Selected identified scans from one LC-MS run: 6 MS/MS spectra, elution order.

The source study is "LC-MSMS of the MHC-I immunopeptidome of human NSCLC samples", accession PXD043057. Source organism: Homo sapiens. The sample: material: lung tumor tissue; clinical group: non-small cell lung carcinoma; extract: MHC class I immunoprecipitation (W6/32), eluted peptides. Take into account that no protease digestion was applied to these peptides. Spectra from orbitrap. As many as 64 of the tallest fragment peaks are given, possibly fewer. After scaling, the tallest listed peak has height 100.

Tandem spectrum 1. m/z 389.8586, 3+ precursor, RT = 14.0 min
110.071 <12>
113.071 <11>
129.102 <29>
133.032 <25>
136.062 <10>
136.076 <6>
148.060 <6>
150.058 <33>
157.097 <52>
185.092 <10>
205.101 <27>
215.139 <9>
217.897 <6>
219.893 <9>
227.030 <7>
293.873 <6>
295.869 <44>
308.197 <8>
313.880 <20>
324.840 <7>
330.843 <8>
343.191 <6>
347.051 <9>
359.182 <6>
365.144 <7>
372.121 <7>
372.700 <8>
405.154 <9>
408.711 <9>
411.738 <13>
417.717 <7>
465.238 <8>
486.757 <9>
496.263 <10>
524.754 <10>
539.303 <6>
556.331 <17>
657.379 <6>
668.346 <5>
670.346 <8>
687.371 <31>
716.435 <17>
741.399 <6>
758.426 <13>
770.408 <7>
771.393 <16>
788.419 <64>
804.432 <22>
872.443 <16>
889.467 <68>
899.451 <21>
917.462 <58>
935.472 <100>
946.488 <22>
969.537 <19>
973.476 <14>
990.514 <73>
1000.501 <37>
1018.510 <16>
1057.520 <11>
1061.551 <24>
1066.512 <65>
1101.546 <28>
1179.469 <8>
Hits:
1. TMKRRDETM - near certain
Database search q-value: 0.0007 | Order not shown by the fragments: K3-D6
Matched peaks:
110.071 <12> (?)
113.071 <11> (?)
129.102 <29> (?)
133.032 <25> (?)
136.062 <10> (?)
136.076 <6> (?)
148.060 <6> (?)
150.058 <33> (y1)
157.097 <52> (?)
185.092 <10> (?)
205.101 <27> (a2)
215.139 <9> (?)
217.897 <6> (?)
219.893 <9> (?)
227.030 <7> (?)
293.873 <6> (?)
295.869 <44> (?)
308.197 <8> (?)
313.880 <20> (?)
324.840 <7> (?)
330.843 <8> (?)
343.191 <6> (?)
347.051 <9> (?)
359.182 <6> (?)
365.144 <7> (?)
372.121 <7> (?)
372.700 <8> (?)
405.154 <9> (?)
408.711 <9> (?)
411.738 <13> (?)
417.717 <7> (?)
465.238 <8> (?)
486.757 <9> (?)
496.263 <10> (?)
524.754 <10> (y8-H2O(2+))
539.303 <6> (?)
556.331 <17> (internal KRRD)
657.379 <6> (?)
668.346 <5> (?)
670.346 <8> (?)
687.371 <31> (?)
716.435 <17> (?)
741.399 <6> (?)
758.426 <13> (?)
770.408 <7> (b6-H2O)
771.393 <16> (b6-NH3)
788.419 <64> (b6)
804.432 <22> (?)
872.443 <16> (?)
889.467 <68> (a7)
899.451 <21> (b7-H2O)
917.462 <58> (b7)
935.472 <100> (y7)
946.488 <22> (?)
969.537 <19> (?)
973.476 <14> (?)
990.514 <73> (a8)
1000.501 <37> (b8-H2O)
1018.510 <16> (b8)
1057.520 <11> (?)
1061.551 <24> (?)
1066.512 <65> (y8)
1101.546 <28> (?)
1179.469 <8> (?)

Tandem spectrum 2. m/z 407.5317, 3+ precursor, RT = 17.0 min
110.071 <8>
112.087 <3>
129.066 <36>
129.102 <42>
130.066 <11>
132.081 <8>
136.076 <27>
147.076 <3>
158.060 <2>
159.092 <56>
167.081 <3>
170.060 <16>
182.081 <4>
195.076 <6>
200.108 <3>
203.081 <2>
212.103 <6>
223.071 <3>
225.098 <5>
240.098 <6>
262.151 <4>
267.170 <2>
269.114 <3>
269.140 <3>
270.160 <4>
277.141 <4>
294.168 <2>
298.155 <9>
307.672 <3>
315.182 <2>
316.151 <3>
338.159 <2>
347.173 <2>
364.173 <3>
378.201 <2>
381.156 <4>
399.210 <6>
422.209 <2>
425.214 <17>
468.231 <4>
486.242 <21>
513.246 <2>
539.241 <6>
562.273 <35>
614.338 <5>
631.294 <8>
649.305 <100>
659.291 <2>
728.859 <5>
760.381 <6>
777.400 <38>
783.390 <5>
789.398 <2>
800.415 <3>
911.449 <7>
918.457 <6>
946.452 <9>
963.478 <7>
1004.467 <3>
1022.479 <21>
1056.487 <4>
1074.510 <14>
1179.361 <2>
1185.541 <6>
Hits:
1. EQWKSHRSY - near certain
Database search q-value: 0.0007 | Order not shown by the fragments: E1-Q2
Matched peaks:
110.071 <8> (H immonium)
112.087 <3> (R-NH3 immonium)
129.066 <36> (?)
129.102 <42> (?)
130.066 <11> (?)
132.081 <8> (?)
136.076 <27> (Y immonium)
147.076 <3> (?)
158.060 <2> (?)
159.092 <56> (W immonium)
167.081 <3> (?)
170.060 <16> (?)
182.081 <4> (y1)
195.076 <6> (?)
200.108 <3> (?)
203.081 <2> (?)
212.103 <6> (?)
223.071 <3> (?)
225.098 <5> (internal SH)
240.098 <6> (b2-H2O)
262.151 <4> (?)
267.170 <2> (?)
269.114 <3> (y2)
269.140 <3> (?)
270.160 <4> (?)
277.141 <4> (?)
294.168 <2> (internal HR)
298.155 <9> (?)
307.672 <3> (?)
315.182 <2> (internal WK)
316.151 <3> (y5-H2O(2+))
338.159 <2> (?)
347.173 <2> (?)
364.173 <3> (?)
378.201 <2> (?)
381.156 <4> (?)
399.210 <6> (?)
422.209 <2> (?)
425.214 <17> (y3)
468.231 <4> (b7-NH3(2+))
486.242 <21> (?)
513.246 <2> (?)
539.241 <6> (?)
562.273 <35> (y4)
614.338 <5> (?)
631.294 <8> (y5-H2O)
649.305 <100> (y5)
659.291 <2> (?)
728.859 <5> (?)
760.381 <6> (?)
777.400 <38> (y6)
783.390 <5> (?)
789.398 <2> (?)
800.415 <3> (?)
911.449 <7> (?)
918.457 <6> (?)
946.452 <9> (y7-NH3)
963.478 <7> (y7)
1004.467 <3> (?)
1022.479 <21> (b8-NH3)
1056.487 <4> (?)
1074.510 <14> (y8-NH3)
1179.361 <2> (?)
1185.541 <6> (?)

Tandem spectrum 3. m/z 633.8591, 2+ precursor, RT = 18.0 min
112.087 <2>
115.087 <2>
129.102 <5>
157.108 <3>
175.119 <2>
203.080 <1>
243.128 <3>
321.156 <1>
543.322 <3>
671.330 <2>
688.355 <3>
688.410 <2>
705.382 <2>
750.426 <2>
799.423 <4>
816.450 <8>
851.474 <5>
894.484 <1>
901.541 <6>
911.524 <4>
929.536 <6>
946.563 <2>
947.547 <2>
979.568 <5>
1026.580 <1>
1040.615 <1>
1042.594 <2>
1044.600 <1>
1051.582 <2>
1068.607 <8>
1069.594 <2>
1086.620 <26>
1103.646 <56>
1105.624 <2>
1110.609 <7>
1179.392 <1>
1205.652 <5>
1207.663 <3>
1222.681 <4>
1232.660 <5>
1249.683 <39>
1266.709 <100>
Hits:
1. RMKTGNKIRY - near certain
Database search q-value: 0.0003 | Order not shown by the fragments: G5-N6
Matched peaks:
112.087 <2> (R-NH3 immonium)
115.087 <2> (?)
129.102 <5> (?)
157.108 <3> (?)
175.119 <2> (?)
203.080 <1> (?)
243.128 <3> (?)
321.156 <1> (y2-NH3)
543.322 <3> (b9(2+))
671.330 <2> (b6-NH3)
688.355 <3> (b6)
688.410 <2> (?)
705.382 <2> (?)
750.426 <2> (y6)
799.423 <4> (b7-NH3)
816.450 <8> (b7)
851.474 <5> (y7)
894.484 <1> (?)
901.541 <6> (a8)
911.524 <4> (b8-H2O)
929.536 <6> (b8)
946.563 <2> (?)
947.547 <2> (?)
979.568 <5> (y8)
1026.580 <1> (?)
1040.615 <1> (?)
1042.594 <2> (?)
1044.600 <1> (?)
1051.582 <2> (?)
1068.607 <8> (b9-NH3)
1069.594 <2> (?)
1086.620 <26> (?)
1103.646 <56> (?)
1105.624 <2> (?)
1110.609 <7> (y9)
1179.392 <1> (?)
1205.652 <5> (?)
1207.663 <3> (?)
1222.681 <4> (?)
1232.660 <5> (?)
1249.683 <39> (?)
1266.709 <100> (precursor)

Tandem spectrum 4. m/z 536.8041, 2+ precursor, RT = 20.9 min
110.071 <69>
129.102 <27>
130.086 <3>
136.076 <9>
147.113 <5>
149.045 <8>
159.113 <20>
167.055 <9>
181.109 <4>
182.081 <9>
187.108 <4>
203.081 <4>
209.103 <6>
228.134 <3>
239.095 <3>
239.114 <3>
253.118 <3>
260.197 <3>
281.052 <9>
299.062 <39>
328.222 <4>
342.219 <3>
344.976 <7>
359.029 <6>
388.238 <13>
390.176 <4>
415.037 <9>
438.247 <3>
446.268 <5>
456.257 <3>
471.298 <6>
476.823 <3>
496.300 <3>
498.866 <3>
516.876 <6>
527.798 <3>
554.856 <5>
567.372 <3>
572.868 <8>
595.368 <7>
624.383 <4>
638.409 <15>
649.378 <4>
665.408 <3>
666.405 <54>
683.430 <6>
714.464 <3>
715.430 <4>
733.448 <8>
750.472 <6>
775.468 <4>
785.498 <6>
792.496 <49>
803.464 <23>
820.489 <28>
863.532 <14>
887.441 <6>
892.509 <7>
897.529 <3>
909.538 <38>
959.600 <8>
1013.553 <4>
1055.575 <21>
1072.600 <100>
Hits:
1. RSRLVAHAY - very likely
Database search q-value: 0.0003 | Order not shown by the fragments: R1-A6
Matched peaks:
110.071 <69> (H immonium)
129.102 <27> (?)
130.086 <3> (?)
136.076 <9> (Y immonium)
147.113 <5> (?)
149.045 <8> (?)
159.113 <20> (?)
167.055 <9> (?)
181.109 <4> (?)
182.081 <9> (y1)
187.108 <4> (?)
203.081 <4> (?)
209.103 <6> (?)
228.134 <3> (?)
239.095 <3> (?)
239.114 <3> (?)
253.118 <3> (y2)
260.197 <3> (?)
281.052 <9> (?)
299.062 <39> (?)
328.222 <4> (?)
342.219 <3> (b6(2+))
344.976 <7> (?)
359.029 <6> (?)
388.238 <13> (?)
390.176 <4> (y3)
415.037 <9> (?)
438.247 <3> (?)
446.268 <5> (b8(2+))
456.257 <3> (?)
471.298 <6> (?)
476.823 <3> (?)
496.300 <3> (b4-NH3)
498.866 <3> (?)
516.876 <6> (?)
527.798 <3> (precursor-H2O(2+))
554.856 <5> (?)
567.372 <3> (?)
572.868 <8> (?)
595.368 <7> (b5-NH3)
624.383 <4> (?)
638.409 <15> (?)
649.378 <4> (?)
665.408 <3> (?)
666.405 <54> (b6-NH3)
683.430 <6> (b6)
714.464 <3> (?)
715.430 <4> (?)
733.448 <8> (?)
750.472 <6> (?)
775.468 <4> (?)
785.498 <6> (?)
792.496 <49> (a7)
803.464 <23> (b7-NH3)
820.489 <28> (b7)
863.532 <14> (?)
887.441 <6> (?)
892.509 <7> (?)
897.529 <3> (?)
909.538 <38> (?)
959.600 <8> (?)
1013.553 <4> (?)
1055.575 <21> (?)
1072.600 <100> (precursor)

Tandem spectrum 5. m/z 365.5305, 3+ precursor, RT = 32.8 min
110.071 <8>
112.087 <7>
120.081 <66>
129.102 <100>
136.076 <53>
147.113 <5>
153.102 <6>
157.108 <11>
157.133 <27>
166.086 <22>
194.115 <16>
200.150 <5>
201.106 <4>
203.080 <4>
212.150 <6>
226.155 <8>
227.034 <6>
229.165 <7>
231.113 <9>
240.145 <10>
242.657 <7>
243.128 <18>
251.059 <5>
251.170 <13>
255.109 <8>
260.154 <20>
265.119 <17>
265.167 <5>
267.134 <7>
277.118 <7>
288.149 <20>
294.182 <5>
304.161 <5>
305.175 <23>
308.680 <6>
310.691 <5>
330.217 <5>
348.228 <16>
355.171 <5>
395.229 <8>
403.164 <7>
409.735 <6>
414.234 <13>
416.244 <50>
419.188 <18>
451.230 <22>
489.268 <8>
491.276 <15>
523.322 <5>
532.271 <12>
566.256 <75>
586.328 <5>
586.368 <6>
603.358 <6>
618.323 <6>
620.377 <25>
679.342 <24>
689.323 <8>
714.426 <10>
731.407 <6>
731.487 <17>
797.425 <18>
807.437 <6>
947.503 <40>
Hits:
1. RMKIDREF - near certain
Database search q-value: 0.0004 | Order not shown by the fragments: R1-M2, R6-E7
Matched peaks:
110.071 <8> (?)
112.087 <7> (R-NH3 immonium)
120.081 <66> (F immonium)
129.102 <100> (?)
136.076 <53> (?)
147.113 <5> (?)
153.102 <6> (?)
157.108 <11> (?)
157.133 <27> (?)
166.086 <22> (y1)
194.115 <16> (?)
200.150 <5> (?)
201.106 <4> (?)
203.080 <4> (?)
212.150 <6> (?)
226.155 <8> (?)
227.034 <6> (?)
229.165 <7> (?)
231.113 <9> (?)
240.145 <10> (?)
242.657 <7> (?)
243.128 <18> (?)
251.059 <5> (?)
251.170 <13> (?)
255.109 <8> (?)
260.154 <20> (a2)
265.119 <17> (?)
265.167 <5> (b4(2+))
267.134 <7> (?)
277.118 <7> (y2-H2O)
288.149 <20> (b2)
294.182 <5> (?)
304.161 <5> (?)
305.175 <23> (?)
308.680 <6> (?)
310.691 <5> (?)
330.217 <5> (?)
348.228 <16> (?)
355.171 <5> (?)
395.229 <8> (?)
403.164 <7> (?)
409.735 <6> (?)
414.234 <13> (?)
416.244 <50> (b3)
419.188 <18> (?)
451.230 <22> (y3)
489.268 <8> (?)
491.276 <15> (?)
523.322 <5> (?)
532.271 <12> (?)
566.256 <75> (y4)
586.328 <5> (?)
586.368 <6> (?)
603.358 <6> (?)
618.323 <6> (?)
620.377 <25> (?)
679.342 <24> (y5)
689.323 <8> (?)
714.426 <10> (?)
731.407 <6> (?)
731.487 <17> (?)
797.425 <18> (?)
807.437 <6> (y6)
947.503 <40> (?)

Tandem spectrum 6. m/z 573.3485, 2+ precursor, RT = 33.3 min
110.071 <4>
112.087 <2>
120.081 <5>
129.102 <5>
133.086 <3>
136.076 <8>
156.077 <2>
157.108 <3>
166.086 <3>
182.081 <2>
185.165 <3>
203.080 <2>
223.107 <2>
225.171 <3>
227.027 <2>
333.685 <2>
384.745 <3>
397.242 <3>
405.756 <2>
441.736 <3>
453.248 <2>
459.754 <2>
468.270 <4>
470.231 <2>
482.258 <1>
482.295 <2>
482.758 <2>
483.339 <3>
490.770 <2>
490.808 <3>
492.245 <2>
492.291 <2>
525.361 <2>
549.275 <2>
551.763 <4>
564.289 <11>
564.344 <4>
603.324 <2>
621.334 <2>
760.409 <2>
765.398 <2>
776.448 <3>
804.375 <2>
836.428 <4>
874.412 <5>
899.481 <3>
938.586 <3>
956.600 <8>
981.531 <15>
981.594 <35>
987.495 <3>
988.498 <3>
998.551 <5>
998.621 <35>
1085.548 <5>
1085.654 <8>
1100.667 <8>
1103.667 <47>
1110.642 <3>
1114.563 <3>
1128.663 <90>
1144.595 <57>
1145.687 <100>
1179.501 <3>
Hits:
1. IVRRERIGF - very likely
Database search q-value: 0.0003 | Order not shown by the fragments: I1-R4
Matched peaks:
110.071 <4> (?)
112.087 <2> (R-NH3 immonium)
120.081 <5> (F immonium)
129.102 <5> (?)
133.086 <3> (?)
136.076 <8> (?)
156.077 <2> (?)
157.108 <3> (?)
166.086 <3> (y1)
182.081 <2> (?)
185.165 <3> (a2)
203.080 <2> (?)
223.107 <2> (y2)
225.171 <3> (?)
227.027 <2> (?)
333.685 <2> (?)
384.745 <3> (?)
397.242 <3> (b6-NH3(2+))
405.756 <2> (b6(2+))
441.736 <3> (?)
453.248 <2> (?)
459.754 <2> (?)
468.270 <4> (?)
470.231 <2> (?)
482.258 <1> (?)
482.295 <2> (b8-NH3(2+))
482.758 <2> (?)
483.339 <3> (?)
490.770 <2> (?)
490.808 <3> (b8(2+))
492.245 <2> (?)
492.291 <2> (y4)
525.361 <2> (b4)
549.275 <2> (?)
551.763 <4> (?)
564.289 <11> (?)
564.344 <4> (precursor-H2O(2+))
603.324 <2> (y5-H2O)
621.334 <2> (y5)
760.409 <2> (y6-NH3)
765.398 <2> (?)
776.448 <3> (?)
804.375 <2> (?)
836.428 <4> (?)
874.412 <5> (?)
899.481 <3> (?)
938.586 <3> (?)
956.600 <8> (?)
981.531 <15> (?)
981.594 <35> (?)
987.495 <3> (?)
988.498 <3> (?)
998.551 <5> (?)
998.621 <35> (?)
1085.548 <5> (?)
1085.654 <8> (?)
1100.667 <8> (?)
1103.667 <47> (?)
1110.642 <3> (?)
1114.563 <3> (?)
1128.663 <90> (?)
1144.595 <57> (?)
1145.687 <100> (precursor)
1179.501 <3> (?)